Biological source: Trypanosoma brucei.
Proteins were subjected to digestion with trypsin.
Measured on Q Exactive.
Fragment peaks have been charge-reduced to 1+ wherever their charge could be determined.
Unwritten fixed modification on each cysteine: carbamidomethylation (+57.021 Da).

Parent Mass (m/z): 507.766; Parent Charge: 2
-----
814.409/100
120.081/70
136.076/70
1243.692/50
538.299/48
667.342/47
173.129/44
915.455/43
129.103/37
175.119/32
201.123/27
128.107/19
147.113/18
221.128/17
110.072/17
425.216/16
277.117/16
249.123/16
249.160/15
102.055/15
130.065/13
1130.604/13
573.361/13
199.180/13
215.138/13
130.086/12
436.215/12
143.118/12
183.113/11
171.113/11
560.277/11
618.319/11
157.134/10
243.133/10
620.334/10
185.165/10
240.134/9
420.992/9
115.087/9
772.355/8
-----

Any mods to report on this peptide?
No modification to report.

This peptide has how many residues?
Number of residues: 8.

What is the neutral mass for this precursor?
It is 1013.517 Da, since (m/z − 1.00728) × 2 gives that value.

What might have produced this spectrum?
VTFELYSR [0.99]

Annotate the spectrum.
y1 at 175.119 | y3 at 425.216 | y4 at 538.299 | y5 at 667.342 | y6 at 814.409 | y7 at 915.455 | b2 at 201.123 | b2-H2O at 183.113 | a2 at 173.129 | internal-EL-CO at 215.138 | internal-TF-CO at 221.128 | internal-EL at 243.133 | internal-TF at 249.123 | internal-FE at 277.117 | immonium E at 102.055 | immonium F at 120.081 | immonium Y at 136.076